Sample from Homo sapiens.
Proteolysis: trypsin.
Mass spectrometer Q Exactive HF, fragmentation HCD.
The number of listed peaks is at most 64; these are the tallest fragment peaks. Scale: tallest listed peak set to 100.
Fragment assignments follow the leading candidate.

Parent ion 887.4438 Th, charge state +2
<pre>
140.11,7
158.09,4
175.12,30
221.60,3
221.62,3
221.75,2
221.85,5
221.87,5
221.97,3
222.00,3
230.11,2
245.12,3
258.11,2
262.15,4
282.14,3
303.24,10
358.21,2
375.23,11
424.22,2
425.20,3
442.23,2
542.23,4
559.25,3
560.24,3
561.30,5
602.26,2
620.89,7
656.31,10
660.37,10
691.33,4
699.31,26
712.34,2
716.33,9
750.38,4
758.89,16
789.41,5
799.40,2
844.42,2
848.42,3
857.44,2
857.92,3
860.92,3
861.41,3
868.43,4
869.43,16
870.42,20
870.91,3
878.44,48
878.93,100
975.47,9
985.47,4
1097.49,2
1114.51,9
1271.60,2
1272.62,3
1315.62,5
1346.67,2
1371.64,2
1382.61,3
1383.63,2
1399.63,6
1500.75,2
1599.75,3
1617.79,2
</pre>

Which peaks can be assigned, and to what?
878.93 is precursor-NH3(2+), 878.44 is precursor-H2O(2+), 175.12 is y1, 758.89 is y14(2+), 375.23 is y3, 660.37 is y6, 975.47 is y9, 1114.51 is b10, 1399.63 is b13, 561.30 is y5, 789.41 is y7, 1315.62 is y13-NH3, 985.47 is b9, 262.15 is y2, 750.38 is y14-NH3(2+), 691.33 is b13-H2O(2+), 158.09 is y1-NH3, 245.12 is y2-NH3, 1599.75 is b15, 425.20 is b3-NH3, 1382.61 is b13-NH3, 799.40 is b7, 358.21 is y3-NH3, 1097.49 is b10-NH3, 442.23 is b3, 424.22 is b3-H2O, 258.11 is b2, 230.11 is a2

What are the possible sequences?
QEK[Propionyl]GGSRGEEVGELSR
Match confidence: probable